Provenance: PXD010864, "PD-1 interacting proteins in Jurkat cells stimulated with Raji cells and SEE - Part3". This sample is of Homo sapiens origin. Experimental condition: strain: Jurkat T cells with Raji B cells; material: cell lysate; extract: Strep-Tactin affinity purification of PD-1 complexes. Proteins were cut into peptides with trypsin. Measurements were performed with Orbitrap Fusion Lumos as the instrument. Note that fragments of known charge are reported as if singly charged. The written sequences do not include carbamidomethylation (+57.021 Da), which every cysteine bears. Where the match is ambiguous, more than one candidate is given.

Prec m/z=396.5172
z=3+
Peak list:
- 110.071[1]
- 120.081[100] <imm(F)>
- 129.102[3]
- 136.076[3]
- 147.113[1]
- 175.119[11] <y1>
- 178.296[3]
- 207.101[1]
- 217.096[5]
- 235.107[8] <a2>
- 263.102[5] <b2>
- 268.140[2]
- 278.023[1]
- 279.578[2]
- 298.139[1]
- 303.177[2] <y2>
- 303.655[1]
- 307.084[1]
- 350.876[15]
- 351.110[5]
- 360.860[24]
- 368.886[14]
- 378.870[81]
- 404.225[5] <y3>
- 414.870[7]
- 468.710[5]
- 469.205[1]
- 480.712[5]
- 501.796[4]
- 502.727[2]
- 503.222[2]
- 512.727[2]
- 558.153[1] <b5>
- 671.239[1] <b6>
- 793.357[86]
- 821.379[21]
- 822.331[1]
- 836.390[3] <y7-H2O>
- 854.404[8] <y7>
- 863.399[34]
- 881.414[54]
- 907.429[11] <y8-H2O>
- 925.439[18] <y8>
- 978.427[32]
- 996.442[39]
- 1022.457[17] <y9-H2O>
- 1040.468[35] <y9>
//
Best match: FDAGELITQR plus a calcium ion in place of two protons (+37.947 Da), site not determined
Confidence: probable, 90%
Also possible: none in contention
Species: Homo sapiens